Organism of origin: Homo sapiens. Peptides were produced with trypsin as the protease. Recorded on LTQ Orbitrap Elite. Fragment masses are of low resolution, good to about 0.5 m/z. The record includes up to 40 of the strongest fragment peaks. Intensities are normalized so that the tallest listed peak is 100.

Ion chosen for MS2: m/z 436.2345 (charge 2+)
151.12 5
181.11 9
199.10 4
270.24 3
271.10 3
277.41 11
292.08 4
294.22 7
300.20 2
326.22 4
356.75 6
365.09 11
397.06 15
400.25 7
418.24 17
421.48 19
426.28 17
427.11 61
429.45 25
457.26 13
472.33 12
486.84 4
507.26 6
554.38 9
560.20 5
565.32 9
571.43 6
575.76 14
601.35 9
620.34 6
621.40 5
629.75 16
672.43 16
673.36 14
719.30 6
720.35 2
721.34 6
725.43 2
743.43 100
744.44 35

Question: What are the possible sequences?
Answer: EIGDYIR(+6) - almost certain, 99%

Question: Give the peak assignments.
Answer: y1 = 181.11; y2 = 294.22; b3 = 300.20; b4-18 = 397.06; p-18^2 = 427.11; y3 = 457.26; y4-18 = 554.38; b5-18 = 560.20; y6-17 = 725.43

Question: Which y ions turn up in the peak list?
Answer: y1, y2 and y3.

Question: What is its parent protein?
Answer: H/ACA ribonucleoprotein complex subunit DKC1 (DKC1, O60832), residues 82 to 88.

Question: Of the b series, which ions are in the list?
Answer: b3.

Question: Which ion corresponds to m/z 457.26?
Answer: The signal at m/z 457.26 corresponds to y3, namely the last 3 residues (YIR), charge 1+.